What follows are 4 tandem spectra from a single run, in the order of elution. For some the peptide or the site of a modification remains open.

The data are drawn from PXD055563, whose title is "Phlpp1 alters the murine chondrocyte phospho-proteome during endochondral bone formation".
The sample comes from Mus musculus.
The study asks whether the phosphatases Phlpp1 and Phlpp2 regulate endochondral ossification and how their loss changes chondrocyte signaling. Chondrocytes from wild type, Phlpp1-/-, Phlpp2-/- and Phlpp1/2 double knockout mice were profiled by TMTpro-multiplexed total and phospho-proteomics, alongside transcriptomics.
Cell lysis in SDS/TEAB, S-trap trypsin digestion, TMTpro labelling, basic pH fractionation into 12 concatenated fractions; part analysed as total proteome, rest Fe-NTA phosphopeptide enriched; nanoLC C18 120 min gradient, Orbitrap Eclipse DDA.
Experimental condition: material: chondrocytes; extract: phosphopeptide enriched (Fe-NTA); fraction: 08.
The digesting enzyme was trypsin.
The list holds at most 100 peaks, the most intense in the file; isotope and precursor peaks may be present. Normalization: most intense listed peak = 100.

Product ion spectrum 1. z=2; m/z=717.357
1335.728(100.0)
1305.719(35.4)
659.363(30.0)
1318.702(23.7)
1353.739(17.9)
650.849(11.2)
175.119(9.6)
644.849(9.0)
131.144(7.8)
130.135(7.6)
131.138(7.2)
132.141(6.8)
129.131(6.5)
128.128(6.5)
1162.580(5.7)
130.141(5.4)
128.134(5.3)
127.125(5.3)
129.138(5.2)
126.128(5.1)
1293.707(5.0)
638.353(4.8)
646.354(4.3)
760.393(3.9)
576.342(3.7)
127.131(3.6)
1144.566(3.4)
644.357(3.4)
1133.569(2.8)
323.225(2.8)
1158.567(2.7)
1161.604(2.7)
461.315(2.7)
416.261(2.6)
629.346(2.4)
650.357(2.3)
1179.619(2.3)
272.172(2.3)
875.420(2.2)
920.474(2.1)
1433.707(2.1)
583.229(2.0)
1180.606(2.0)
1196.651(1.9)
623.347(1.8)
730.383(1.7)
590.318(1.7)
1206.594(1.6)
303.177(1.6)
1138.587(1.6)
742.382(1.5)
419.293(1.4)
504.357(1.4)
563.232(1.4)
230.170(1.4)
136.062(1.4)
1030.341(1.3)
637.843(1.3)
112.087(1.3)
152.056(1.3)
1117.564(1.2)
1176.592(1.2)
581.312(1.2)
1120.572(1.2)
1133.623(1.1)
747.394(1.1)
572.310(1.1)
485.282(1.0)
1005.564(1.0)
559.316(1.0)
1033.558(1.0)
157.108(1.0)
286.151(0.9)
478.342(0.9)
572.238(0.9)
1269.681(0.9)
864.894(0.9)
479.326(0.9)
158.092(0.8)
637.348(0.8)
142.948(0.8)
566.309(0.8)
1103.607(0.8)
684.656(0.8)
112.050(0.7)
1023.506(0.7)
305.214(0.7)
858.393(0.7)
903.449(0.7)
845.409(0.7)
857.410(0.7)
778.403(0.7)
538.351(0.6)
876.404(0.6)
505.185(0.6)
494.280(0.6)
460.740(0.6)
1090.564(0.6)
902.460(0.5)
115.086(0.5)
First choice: (tmtpro)-RDSTSS(ph)LQR
Certainty: 0.70
Could also be: (tmtpro)-RDSTS(ph)SLQR, probability 0.15
The fragments leave the site open.
Assigned peaks (first sequence): 112.087 [immonium R-NH3]; 126.128 [reporter ion]; 127.125 [reporter ion]; 127.131 [reporter ion]; 128.128 [reporter ion]; 128.134 [reporter ion]; 129.131 [reporter ion]; 129.138 [reporter ion]; 130.135 [reporter ion]; 130.141 [reporter ion]; 131.138 [reporter ion]; 131.144 [reporter ion]; 132.141 [reporter ion]; 157.108 [y1-H2O+]; 158.092 [y1-NH3+]; 175.119 [y1+]; 286.151 [y2-NH3+]; 303.177 [y2+]; 305.214 [cleaved tag]; 416.261 [y3+]; 460.740 [b6-H3PO4++]; 461.315 [b1+]; 485.282 [y4-H3PO4+]; 559.316 [b2-NH3+]; 572.310 [y5-H3PO4+]; 576.342 [b2+]; 581.312 [b8-H3PO4++]; 747.394 [b4-NH3+]; 760.393 [y7-H3PO4+]; 875.420 [y8-H3PO4+]; 920.474 [b6-H3PO4+]; 1033.558 [b7-H3PO4+]; 1433.707 [parent+]

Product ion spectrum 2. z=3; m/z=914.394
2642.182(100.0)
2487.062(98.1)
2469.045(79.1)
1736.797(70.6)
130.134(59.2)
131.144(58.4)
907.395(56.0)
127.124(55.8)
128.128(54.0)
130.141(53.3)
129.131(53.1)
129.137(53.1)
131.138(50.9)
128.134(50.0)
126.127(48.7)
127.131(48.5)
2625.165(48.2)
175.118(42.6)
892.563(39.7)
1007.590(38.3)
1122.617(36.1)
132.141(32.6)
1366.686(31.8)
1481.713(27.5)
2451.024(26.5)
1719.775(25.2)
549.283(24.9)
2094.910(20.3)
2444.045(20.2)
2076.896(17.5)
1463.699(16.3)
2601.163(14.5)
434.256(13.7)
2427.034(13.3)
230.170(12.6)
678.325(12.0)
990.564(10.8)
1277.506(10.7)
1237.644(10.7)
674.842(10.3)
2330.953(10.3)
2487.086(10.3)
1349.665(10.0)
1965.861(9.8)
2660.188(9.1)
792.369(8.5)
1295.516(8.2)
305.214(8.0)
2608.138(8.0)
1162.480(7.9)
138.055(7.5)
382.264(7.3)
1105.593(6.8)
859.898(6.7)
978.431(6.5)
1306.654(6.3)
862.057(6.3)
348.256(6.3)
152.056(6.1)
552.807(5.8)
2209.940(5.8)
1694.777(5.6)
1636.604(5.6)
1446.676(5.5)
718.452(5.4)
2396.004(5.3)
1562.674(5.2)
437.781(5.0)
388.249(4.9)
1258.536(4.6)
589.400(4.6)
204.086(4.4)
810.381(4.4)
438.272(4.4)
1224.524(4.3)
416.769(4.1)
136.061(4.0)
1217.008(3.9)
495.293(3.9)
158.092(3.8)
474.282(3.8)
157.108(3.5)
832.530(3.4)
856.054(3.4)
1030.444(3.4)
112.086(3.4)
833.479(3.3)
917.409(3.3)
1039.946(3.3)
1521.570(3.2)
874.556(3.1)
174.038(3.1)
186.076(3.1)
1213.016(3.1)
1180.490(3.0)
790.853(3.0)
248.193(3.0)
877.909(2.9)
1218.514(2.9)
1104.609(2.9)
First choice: (tmtpro)-EDENDAS(ph)DDEDDDEK(tmtpro)RR
Certainty: 0.99
Formula: C92[13C]14H168N27[15N]4O51P
Theoretical neutral mass: 2740.1594 Da
Explained intensity: 65%
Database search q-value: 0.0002
Assigned peaks: 112.086 [immonium R-NH3]; 126.127 [reporter ion]; 127.124 [reporter ion]; 127.131 [reporter ion]; 128.128 [reporter ion]; 128.134 [reporter ion]; 129.131 [reporter ion]; 129.137 [reporter ion]; 130.134 [reporter ion]; 130.141 [reporter ion]; 131.138 [reporter ion]; 131.144 [reporter ion]; 132.141 [reporter ion]; 157.108 [y1-H2O+]; 158.092 [y1-NH3+]; 175.118 [y1+]; 305.214 [cleaved tag]; 382.264 [y3++]; 434.256 [b1+]; 437.781 [y4-H2O++]; 438.272 [y4-NH3++]; 495.293 [y5-H2O++]; 549.283 [b2+]; 552.807 [y6-H2O++]; 674.842 [y8-H2O++]; 678.325 [b3+]; 718.452 [int. EK(tmtpro)R]; 792.369 [b4+]; 833.479 [int. DEK(tmtpro)R]; 874.556 [y4-H2O+]; 892.563 [y4+]; 907.395 [b5+]; 978.431 [b6+]; 990.564 [y5-NH3+]; 1007.590 [y5+]; 1104.609 [y6-H2O+]; 1105.593 [y6-NH3+]; 1122.617 [y6+]; 1162.480 [b8-H3PO4+]; 1237.644 [y7+]; 1277.506 [b9-H3PO4+]; 1349.665 [y8-NH3+]; 1366.686 [y8+]; 1463.699 [y9-H2O+]; 1481.713 [y9+]; 1521.570 [b11-H3PO4+]; 1636.604 [b12-H3PO4+]; 1736.797 [y12-H3PO4+]; 1965.861 [y14-H3PO4+]; 2094.910 [y15-H3PO4+]; 2209.940 [y16-H3PO4+]

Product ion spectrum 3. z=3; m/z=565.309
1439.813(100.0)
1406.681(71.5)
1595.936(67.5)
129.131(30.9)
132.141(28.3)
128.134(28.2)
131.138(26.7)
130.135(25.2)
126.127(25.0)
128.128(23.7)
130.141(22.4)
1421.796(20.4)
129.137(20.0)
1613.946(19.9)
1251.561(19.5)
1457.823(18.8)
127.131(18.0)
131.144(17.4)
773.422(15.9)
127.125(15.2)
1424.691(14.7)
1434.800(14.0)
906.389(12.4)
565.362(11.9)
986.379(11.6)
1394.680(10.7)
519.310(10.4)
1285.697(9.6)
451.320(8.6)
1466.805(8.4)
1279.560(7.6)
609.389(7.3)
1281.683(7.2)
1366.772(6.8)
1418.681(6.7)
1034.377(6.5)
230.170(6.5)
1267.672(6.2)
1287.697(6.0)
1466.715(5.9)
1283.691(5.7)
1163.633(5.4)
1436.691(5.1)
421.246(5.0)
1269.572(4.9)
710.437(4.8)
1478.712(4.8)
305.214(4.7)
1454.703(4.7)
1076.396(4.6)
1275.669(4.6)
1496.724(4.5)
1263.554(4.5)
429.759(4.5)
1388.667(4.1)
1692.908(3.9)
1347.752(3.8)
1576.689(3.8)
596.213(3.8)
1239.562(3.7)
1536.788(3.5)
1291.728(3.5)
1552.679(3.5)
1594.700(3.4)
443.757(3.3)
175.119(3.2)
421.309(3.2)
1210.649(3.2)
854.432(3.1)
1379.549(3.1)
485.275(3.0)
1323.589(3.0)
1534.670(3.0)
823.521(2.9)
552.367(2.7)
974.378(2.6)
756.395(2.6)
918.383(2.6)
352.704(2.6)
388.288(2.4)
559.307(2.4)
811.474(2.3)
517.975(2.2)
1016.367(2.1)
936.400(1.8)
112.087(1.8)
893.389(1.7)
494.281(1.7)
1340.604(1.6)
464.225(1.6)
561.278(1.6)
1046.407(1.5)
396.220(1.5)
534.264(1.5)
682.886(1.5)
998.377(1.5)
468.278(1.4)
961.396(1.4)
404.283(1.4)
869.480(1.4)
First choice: (tmtpro)-GREGS(ph)LTGTK(tmtpro)
Certainty: 0.90
Formula: C56[13C]14H123N16[15N]4O25P
Theoretical neutral mass: 1692.9057 Da
Explained intensity: 35%
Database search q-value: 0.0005
Assigned peaks: 112.087 [immonium R-NH3]; 126.127 [reporter ion]; 127.125 [reporter ion]; 127.131 [reporter ion]; 128.128 [reporter ion]; 128.134 [reporter ion]; 129.131 [reporter ion]; 129.137 [reporter ion]; 130.135 [reporter ion]; 130.141 [reporter ion]; 131.138 [reporter ion]; 131.144 [reporter ion]; 132.141 [reporter ion]; 305.214 [cleaved tag]; 352.704 [b4++]; 443.757 [b6-H3PO4++]; 451.320 [y1+]; 494.281 [b7-H3PO4++]; 534.264 [b7-H2O++]; 552.367 [y2+]; 559.307 [parent-H2O+++]; 609.389 [y3+]; 710.437 [y4+]; 773.422 [b5-H3PO4+]; 823.521 [y5+]

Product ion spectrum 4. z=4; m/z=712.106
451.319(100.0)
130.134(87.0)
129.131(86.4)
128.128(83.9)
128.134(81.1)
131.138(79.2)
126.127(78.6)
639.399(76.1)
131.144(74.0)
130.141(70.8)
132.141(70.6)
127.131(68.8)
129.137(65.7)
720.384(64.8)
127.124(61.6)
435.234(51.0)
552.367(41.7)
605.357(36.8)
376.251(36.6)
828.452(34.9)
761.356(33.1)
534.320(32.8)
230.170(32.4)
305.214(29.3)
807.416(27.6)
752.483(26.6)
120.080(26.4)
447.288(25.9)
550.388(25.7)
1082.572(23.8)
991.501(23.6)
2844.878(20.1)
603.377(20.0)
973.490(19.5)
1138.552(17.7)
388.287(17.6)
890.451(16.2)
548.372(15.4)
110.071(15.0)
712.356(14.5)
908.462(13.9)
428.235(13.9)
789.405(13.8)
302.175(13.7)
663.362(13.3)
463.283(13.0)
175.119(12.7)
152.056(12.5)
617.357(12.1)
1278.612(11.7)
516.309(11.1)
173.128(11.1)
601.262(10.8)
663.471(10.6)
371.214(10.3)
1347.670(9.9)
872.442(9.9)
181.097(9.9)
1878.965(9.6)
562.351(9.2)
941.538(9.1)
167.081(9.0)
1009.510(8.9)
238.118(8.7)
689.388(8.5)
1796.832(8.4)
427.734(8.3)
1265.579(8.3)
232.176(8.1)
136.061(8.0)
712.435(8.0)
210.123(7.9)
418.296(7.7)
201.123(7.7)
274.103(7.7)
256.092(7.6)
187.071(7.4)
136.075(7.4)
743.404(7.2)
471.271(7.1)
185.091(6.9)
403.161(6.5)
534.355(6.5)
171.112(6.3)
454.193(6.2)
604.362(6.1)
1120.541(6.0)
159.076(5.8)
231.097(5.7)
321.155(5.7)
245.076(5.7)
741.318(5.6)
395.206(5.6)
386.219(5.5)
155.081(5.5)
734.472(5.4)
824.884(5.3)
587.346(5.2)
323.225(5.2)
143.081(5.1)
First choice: (tmtpro)-AASADSTTEGT(ph)PTDGFTVLSTK(tmtpro)
Certainty: 0.85
Could also be: (tmtpro)-AASADSTTEGTPT(ph)DGFTVLSTK(tmtpro), probability 0.10
The fragments leave the site open.
Formula: C106[13C]14H196N25[15N]4O47P
Theoretical neutral mass: 2844.3927 Da
Explained intensity: 70%
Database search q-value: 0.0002
Assigned peaks (first sequence): 120.080 [immonium F]; 126.127 [reporter ion]; 127.124 [reporter ion]; 127.131 [reporter ion]; 128.128 [reporter ion]; 128.134 [reporter ion]; 129.131 [reporter ion]; 129.137 [reporter ion]; 130.134 [reporter ion]; 130.141 [reporter ion]; 131.138 [reporter ion]; 131.144 [reporter ion]; 132.141 [reporter ion]; 159.076 [int. AS]; 173.128 [int. TV-CO]; 187.071 [int. AD]; 201.123 [int. TV]; 231.097 [int. TE]; 256.092 [int. SAD-H2O]; 274.103 [int. SAD]; 305.214 [cleaved tag]; 376.251 [b1+]; 447.288 [b2+]; 451.319 [y1+]; 516.309 [b3-H2O+]; 534.320 [b3+]; 534.355 [y2-H2O+]; 552.367 [y2+]; 587.346 [b4-H2O+]; 605.357 [b4+]; 639.399 [y3+]; 720.384 [b5+]; 734.472 [y4-H2O+]; 752.483 [y4+]; 789.405 [b6-H2O+]; 807.416 [b6+]; 890.451 [b7-H2O+]; 908.462 [b7+]; 991.501 [b8-H2O+]; 1009.510 [b8+]; 1120.541 [b9-H2O+]; 1138.552 [b9+]; 1278.612 [b11-H3PO4+]